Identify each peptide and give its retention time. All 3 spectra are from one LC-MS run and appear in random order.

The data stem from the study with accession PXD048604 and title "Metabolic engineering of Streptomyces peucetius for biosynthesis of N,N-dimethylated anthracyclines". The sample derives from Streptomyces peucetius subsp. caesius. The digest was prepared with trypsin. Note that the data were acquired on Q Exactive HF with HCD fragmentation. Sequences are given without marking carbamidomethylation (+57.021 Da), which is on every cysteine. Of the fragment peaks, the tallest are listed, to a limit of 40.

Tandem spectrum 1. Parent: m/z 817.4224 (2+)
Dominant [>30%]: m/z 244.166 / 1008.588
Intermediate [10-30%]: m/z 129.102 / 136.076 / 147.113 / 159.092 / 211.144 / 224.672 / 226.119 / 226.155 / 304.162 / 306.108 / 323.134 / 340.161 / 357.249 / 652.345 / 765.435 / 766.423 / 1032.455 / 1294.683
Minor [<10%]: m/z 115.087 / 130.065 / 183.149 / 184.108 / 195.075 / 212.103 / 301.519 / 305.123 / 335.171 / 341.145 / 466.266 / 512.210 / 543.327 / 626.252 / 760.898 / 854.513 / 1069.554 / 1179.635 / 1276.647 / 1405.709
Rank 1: NPQN[Deamidated]GNPGPTLWLPK
P(correct): 98%
Peak identities: y1-H2O at 129.102, y1 at 147.113, imm(W) at 159.092, internal-LP-CO at 183.149, a2 at 184.108, b2-NH3 at 195.075, internal-LP at 211.144, b2 at 212.103, internal-PQ at 226.119, y2-H2O at 226.155, y2 at 244.166, b3-NH3 at 323.134, b3 at 340.161, internal-PQN[Deamidated] at 341.145, y3 at 357.249, internal-PGPTL at 466.266, b5 at 512.210, y4 at 543.327, b6 at 626.252, internal-PGPTLW at 652.345, y7 at 854.513, y9 at 1008.588, y12 at 1294.683, y13-NH3 at 1405.709
Recorded at 50.8 min

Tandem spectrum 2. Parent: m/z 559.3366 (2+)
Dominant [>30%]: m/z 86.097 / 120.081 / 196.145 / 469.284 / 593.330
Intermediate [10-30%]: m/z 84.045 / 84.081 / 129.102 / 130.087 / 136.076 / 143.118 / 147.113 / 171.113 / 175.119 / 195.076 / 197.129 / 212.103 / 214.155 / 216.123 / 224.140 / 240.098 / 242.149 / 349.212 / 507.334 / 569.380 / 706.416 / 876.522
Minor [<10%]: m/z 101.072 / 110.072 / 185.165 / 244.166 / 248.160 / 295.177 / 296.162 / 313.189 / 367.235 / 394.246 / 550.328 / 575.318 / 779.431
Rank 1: QLAVLPFTTK
P(correct): 99%
Peak identities: imm(Q-NH3) at 84.045, imm(K-NH3) at 84.081, imm(L/I) at 86.097, a1 at 101.072, imm(F) at 120.081, y1-H2O at 129.102, y1-NH3 at 130.087, internal-AV-CO at 143.118, y1 at 147.113, internal-AV at 171.113, a2 at 214.155, b2-H2O at 224.140, b2 at 242.149, y2 at 248.160, b3-H2O at 295.177, b3-NH3 at 296.162, b3 at 313.189, y3 at 349.212, b4-H2O at 394.246, b5-H2O at 507.334, precursor-H2O++ at 550.328, y5-H2O at 575.318, y5 at 593.330, y6 at 706.416, y8 at 876.522
Recorded at 52.0 min

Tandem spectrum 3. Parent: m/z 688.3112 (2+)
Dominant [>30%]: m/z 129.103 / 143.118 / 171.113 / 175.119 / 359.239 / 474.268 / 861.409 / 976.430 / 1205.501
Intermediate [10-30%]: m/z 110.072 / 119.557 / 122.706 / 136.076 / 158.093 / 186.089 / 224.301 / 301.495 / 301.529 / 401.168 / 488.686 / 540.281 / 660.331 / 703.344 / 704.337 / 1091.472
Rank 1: VANDDGTYTTYR
P(correct): 99%
Peak identities: imm(Y) at 136.076, a2 at 143.118, y1-NH3 at 158.093, b2 at 171.113, y1 at 175.119, internal-AN at 186.089, y4 at 540.281, y5 at 703.344, y7 at 861.409, y8 at 976.430, y9 at 1091.472, y10 at 1205.501
Recorded at 24.0 min